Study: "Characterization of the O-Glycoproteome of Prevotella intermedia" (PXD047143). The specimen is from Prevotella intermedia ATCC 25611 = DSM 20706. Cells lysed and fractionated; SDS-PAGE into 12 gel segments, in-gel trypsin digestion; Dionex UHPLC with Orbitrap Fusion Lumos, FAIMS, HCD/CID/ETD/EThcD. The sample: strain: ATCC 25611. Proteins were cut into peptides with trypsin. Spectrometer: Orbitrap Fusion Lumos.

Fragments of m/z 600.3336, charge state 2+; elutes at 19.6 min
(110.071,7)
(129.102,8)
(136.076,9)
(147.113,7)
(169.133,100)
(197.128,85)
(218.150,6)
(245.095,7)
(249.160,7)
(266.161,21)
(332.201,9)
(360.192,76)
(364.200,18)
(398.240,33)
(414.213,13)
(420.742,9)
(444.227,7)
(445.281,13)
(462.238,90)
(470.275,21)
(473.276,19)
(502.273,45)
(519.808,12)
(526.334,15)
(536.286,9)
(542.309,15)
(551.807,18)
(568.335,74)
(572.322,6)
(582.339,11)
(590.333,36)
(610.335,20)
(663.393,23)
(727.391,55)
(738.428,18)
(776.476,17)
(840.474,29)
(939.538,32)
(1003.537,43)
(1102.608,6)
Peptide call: PVYLHKPM(+15.99)AK 98%
Formula: C56H90N14O13S
Calculated mass: 1198.6533 Da
Error: -0.5 ppm
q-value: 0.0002
Neutral mass: 1198.653 Da
What each peak is: 147.113: y1+, 218.150: y2+, 462.238: y4+, 590.333: y5+, 727.391: y6+, 364.200: y6++, 840.474: y7+, 420.742: y7++, 1003.537: y8+, 502.273: y8++, 1102.608: y9+, 551.807: y9++, 197.128: b2+, 360.192: b3+, 473.276: b4+, 610.335: b5+, 738.428: b6+, 129.102: y1-H2O+, 398.240: y4-CH4SO+, 444.227: y4-H2O+, 526.334: y5-CH4SO+, 663.393: y6-CH4SO+, 776.476: y7-CH4SO+, 939.538: y8-CH4SO+, 470.275: y8-CH4SO++, 519.808: y9-CH4SO++, 169.133: a2+, 332.201: a3+, 445.281: a4+, 582.339: a5+, 568.335: precursor-CH4SO++, 245.095: internal PM(+15.99), 266.161: internal HK, 414.213: internal YLH, 542.309: internal YLHK, 110.071: imm. H, 136.076: imm. Y